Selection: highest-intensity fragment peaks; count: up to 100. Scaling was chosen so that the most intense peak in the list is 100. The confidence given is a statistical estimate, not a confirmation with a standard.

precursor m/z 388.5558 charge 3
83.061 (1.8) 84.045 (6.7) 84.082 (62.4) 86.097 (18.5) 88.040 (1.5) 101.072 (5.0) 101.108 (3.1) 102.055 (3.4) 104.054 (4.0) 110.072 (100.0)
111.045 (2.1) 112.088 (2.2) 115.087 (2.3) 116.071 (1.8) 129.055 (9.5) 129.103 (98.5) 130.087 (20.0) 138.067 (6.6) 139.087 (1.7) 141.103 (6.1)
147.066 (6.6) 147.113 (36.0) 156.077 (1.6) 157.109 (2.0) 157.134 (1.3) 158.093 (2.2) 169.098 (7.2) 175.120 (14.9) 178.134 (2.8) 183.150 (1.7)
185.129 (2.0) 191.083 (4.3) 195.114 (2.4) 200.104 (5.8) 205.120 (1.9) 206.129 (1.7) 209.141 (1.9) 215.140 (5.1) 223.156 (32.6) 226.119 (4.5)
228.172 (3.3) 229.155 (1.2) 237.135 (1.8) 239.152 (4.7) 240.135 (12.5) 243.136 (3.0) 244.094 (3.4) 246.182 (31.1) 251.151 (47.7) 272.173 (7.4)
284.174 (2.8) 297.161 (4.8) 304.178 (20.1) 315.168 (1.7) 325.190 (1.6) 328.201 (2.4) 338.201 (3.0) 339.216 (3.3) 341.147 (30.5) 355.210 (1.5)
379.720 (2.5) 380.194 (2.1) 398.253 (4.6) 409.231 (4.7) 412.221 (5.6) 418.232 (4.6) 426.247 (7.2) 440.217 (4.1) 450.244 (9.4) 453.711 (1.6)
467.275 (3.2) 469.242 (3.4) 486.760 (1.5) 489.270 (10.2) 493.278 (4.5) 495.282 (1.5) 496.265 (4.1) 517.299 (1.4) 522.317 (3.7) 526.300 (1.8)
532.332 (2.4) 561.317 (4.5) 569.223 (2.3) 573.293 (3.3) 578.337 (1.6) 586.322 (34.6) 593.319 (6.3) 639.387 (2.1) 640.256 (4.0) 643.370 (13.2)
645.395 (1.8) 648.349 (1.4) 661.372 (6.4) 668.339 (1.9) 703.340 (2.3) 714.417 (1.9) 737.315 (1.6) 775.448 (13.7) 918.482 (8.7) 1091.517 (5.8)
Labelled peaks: 110.072 immonium H, 129.103 y1-H2O, 84.082 immonium K-NH3, 251.151 b2, 147.113 y1, 586.322 y6, 223.156 a2, 246.182 y2, 341.147 internal-PAGD, 304.178 b3-H2O, 130.087 y1-NH3, 86.097 immonium L/I, 489.270 y5, 450.244 b4, 918.482 b9, 169.098 internal-PA, 84.045 immonium Q-NH3, 141.103 internal-PA-CO, 200.104 internal-AQ, 101.072 immonium Q, 418.232 y4, 226.119 internal-PAG, 561.317 b5-NH3, 440.217 internal-PAGDV, 244.094 internal-AGD, 228.172 y2-H2O, 101.108 immonium K, 338.201 b6 2+, 328.201 internal-AQK, 185.129 internal-LA, 714.417 y7, 578.337 b5, 88.040 immonium D, 157.134 internal-LA-CO, 229.155 y2-NH3
Potential peptides:
#1 HLAQKPAGDVK [0.99]
Modified residues: none
Calculated monoisotopic mass: 1162.6459 Da
Intensity explained: 72%
Source protein: DNA-binding protein (SRIMR7_14900, A0ABY3Z4P8)
Protein positions: 85-95
Taxon: Streptomyces rimosus
Order not fixed by the main ion series: H1-L2, A3-Q4, G8-D9

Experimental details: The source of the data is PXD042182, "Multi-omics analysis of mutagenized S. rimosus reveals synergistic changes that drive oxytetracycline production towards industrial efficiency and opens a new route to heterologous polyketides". Sampled organism(s): Streptomyces rimosus subsp. rimosus. The proteins underwent trypsin digestion. MS/MS acquired on Q Exactive HF. Note that fragments of known charge are reported as if singly charged.